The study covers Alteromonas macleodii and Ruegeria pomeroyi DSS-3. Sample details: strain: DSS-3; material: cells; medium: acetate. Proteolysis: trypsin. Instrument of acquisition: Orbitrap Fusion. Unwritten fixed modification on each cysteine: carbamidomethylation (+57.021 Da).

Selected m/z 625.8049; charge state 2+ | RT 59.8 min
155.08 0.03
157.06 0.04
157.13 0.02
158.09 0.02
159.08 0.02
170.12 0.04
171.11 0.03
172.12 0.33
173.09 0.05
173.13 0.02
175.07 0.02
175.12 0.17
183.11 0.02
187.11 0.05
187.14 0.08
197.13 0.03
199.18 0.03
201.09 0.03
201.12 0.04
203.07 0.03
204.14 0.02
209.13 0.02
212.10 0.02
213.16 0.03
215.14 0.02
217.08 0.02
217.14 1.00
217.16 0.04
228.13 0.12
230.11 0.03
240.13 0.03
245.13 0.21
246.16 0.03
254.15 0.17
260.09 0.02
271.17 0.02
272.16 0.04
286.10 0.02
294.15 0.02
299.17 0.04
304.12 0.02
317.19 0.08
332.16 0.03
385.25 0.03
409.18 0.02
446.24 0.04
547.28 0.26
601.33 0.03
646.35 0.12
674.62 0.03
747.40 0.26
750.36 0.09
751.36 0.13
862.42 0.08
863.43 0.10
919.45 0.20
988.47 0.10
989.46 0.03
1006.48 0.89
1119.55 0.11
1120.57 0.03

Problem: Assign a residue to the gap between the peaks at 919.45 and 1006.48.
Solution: A difference of 87.03 is observed; it matches serine (S), residue mass 87.03.

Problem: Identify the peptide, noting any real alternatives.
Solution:
1. MLSGDTVTEAAR | 99%

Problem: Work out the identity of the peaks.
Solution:
158.09,y1-NH3
173.09,internal EA-CO
173.13,internal LS-CO
175.12,y1
183.11,internal LS-H2O
201.09,internal EA
201.12,internal LS
217.08,internal DT
217.14,a2
245.13,b2
246.16,y2
260.09,internal SGD
317.19,y3
332.16,b3
446.24,y4
547.28,y5
646.35,y6
747.40,y7
919.45,y9
988.47,y10-H2O
1006.48,y10

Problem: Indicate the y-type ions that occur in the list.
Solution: y1, y2, y3, y4, y5, y6, y7, y9 and y10.

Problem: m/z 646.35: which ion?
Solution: It is y6 at m/z 646.35: the last 6 residues (VTEAAR), charge 1+.

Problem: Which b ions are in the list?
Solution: b2 and b3.